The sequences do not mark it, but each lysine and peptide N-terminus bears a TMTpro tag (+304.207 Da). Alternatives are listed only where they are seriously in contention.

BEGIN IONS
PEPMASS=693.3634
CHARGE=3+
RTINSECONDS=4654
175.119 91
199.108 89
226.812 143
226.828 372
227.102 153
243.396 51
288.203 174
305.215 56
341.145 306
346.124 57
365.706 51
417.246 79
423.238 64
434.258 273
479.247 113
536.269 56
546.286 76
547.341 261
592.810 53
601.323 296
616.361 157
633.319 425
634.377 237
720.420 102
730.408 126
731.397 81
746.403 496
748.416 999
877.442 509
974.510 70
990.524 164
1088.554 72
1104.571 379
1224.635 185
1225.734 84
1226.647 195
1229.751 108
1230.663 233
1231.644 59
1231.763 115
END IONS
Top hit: EISNPENLMLSEELR
Confidence: 99%
Precursor mass error: -0.1 ppm
Bond coverage: 13 of 14
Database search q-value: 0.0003
Peak assignments: 175.119 (y1), 288.203 (y2), 417.246 (y3), 546.286 (y4), 633.319 (y5), 746.403 (y6), 877.442 (y7), 990.524 (y8), 1104.571 (y9), 434.258 (b1), 547.341 (b2), 634.377 (b3), 748.416 (b4), 974.510 (b6), 1088.554 (b7), 616.361 (b3-H2O), 730.408 (b4-H2O), 720.420 (a4), 199.108 (internal PE-CO), 227.102 (internal PE), 341.145 (internal NPE), 346.124 (internal SEE), 305.215 (tag ion)

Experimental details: The proteins had been digested by trypsin. Instrument for these spectra: Orbitrap Fusion Lumos.